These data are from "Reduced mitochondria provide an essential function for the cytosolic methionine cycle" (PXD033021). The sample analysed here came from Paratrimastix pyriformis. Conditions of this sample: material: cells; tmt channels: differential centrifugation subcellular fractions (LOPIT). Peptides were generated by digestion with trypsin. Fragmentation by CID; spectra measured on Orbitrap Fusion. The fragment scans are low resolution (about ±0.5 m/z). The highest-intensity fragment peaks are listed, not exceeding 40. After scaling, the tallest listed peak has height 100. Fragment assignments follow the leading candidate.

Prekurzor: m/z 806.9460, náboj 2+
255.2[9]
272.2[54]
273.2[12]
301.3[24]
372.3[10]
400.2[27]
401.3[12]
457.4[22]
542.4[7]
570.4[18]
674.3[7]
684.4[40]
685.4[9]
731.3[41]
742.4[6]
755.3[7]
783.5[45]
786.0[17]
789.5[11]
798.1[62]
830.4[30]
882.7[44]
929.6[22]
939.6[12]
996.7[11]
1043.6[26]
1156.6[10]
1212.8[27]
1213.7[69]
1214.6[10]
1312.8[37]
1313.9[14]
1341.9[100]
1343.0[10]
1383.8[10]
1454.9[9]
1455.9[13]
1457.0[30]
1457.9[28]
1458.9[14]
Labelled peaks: [(272.2, "y2"), (401.3, "y3"), (674.3, "y6"), (731.3, "y7"), (830.4, "y8"), (929.6, "y9"), (1043.6, "y10"), (1156.6, "y11"), (1213.7, "y12"), (1312.8, "y13"), (301.3, "b1"), (400.2, "b2"), (457.4, "b3"), (570.4, "b4"), (684.4, "b5"), (783.5, "b6"), (882.7, "b7"), (939.6, "b8"), (996.7, "b9"), (1212.8, "b11"), (1341.9, "b12"), (255.2, "y2-NH3"), (372.3, "a2"), (542.4, "a4"), (798.1, "precursor-H2O^2"), (685.4, "b5+i"), (1214.6, "y12+i"), (1313.9, "y13+i"), (1343.0, "b12+i")]
Putative IDs:
  (tmt)-AVGLNVVGGSEEPR, 99%
Error: -0.5 ppm | Matched intensity: 84% | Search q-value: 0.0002 | From protein: 2-phosphoglycolate phosphatase (PAPYR_10163, A0ABQ8U981) | Protein positions: 127-140 | Organism: Paratrimastix pyriformis | Observed mass: 1611.877 Da | Residues the ladder does not order: S10-E11, P13-R14